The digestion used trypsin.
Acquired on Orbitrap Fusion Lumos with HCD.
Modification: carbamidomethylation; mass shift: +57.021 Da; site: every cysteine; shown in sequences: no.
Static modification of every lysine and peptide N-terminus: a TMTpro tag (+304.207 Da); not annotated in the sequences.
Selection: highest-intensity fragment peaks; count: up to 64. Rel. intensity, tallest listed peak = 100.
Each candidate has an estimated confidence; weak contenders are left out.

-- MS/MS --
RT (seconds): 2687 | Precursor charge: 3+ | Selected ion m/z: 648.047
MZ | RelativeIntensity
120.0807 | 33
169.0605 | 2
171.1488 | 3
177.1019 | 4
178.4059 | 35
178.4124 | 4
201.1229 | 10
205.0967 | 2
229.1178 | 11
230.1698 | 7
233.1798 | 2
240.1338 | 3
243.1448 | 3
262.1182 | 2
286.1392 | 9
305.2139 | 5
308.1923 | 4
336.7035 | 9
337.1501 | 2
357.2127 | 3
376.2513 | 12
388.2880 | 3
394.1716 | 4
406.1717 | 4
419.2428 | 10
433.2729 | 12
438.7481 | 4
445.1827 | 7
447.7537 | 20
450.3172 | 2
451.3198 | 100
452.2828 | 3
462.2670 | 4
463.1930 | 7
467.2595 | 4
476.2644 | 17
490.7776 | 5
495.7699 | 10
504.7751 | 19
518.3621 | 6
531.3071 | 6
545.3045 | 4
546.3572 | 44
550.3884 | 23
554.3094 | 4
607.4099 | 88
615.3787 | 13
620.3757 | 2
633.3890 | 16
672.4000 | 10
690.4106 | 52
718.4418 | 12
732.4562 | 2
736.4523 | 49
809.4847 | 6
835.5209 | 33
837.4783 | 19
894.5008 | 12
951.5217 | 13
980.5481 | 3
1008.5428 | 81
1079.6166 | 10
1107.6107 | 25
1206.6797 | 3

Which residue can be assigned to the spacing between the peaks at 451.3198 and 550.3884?
The spacing of 99.0686 matches valine (V), whose residue mass is 99.0684.

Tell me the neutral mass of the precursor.
1941.119 Da; that is (m/z − 1.00728) times 3.

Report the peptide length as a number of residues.
Residue count: 15.

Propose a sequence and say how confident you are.
AGISGFGGGVVEGVK (99%)

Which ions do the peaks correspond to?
{"imm F": 120.0807, "int GF-CO": 177.1019, "int IS": 201.1229, "int GF": 205.0967, "int VE": 229.1178, "int GFG": 262.1182, "int VEG": 286.1392, "tag ion": 305.2139, "b1": 376.2513, "b2": 433.2729, "y1": 451.3198, "a3": 518.3621, "b3": 546.3572, "y2": 550.3884, "y3": 607.4099, "b4-H2O": 615.3787, "b4": 633.3890, "b5-H2O": 672.4000, "b5": 690.4106, "y4-H2O": 718.4418, "y4": 736.4523, "a6": 809.4847, "y5": 835.5209, "b6": 837.4783, "b7": 894.5008, "b8": 951.5217, "a9": 980.5481, "b9": 1008.5428, "a10": 1079.6166, "b10": 1107.6107, "b11": 1206.6797}

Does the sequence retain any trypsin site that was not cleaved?
None present.

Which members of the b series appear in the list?
b1, b2, b3, b4, b5, b6, b7, b8, b9, b10 and b11.

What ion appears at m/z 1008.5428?
m/z 1008.5428 is assigned as b9, that is, the first 9 residues (AGISGFGGG), charge 1+.

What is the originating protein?
Transmembrane and coiled-coil domains protein 2 (TMCC2, O75069), residues 393 to 407.